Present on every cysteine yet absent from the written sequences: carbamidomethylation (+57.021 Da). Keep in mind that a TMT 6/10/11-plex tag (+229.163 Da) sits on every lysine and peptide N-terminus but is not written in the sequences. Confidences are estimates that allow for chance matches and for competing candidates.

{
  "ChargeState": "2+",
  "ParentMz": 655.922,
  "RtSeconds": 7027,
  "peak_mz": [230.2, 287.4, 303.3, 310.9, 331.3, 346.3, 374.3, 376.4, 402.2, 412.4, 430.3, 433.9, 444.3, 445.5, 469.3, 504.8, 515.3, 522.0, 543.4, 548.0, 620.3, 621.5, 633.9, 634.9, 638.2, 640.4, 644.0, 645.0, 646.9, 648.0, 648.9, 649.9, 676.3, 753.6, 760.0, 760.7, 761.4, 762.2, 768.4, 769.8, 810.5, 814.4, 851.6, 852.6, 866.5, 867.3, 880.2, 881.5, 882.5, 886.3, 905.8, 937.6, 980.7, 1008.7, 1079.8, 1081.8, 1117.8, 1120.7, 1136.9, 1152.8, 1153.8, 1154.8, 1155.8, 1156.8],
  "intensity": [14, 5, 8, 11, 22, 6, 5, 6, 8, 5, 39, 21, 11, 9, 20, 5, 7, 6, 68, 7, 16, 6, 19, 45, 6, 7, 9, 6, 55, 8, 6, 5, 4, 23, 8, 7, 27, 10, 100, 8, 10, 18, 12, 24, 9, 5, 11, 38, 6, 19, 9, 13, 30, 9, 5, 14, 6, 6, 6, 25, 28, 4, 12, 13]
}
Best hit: TVLPILAAAGR, 99%
Formula: C57[13C]4H108N15[15N]O15 | Calculated mass: 1309.8285 Da | Intensity explained: 47% | Bond coverage: 10 of 10 | Taxon: Paratrimastix pyriformis | Stretches of unproven order: none
Annotation: 374.3 -> y4, 768.4 -> y8, 881.5 -> y9, 980.7 -> y10, 331.3 -> b1, 430.3 -> b2, 543.4 -> b3, 640.4 -> b4, 753.6 -> b5, 866.5 -> b6, 937.6 -> b7, 1008.7 -> b8, 1079.8 -> b9, 1136.9 -> b10, 412.4 -> b2-H2O, 402.2 -> a2, 515.3 -> a3, 303.3 -> y3 or a1, 646.9 -> p-H2O²⁺, 867.3 -> b6 M+1, 882.5 -> y9 M+1

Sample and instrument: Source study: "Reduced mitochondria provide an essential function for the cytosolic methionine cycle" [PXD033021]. Source species: Paratrimastix pyriformis. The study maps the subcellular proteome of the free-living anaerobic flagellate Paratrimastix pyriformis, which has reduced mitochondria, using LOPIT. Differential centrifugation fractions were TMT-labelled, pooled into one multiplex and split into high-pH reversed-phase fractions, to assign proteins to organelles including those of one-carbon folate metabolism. Recorded for this sample: material: cells; tmt channels: differential centrifugation subcellular fractions (LOPIT). Proteins were digested with trypsin. Instrument = Orbitrap Fusion; fragmentation = CID. Expect fragment mass errors of up to 0.5 m/z.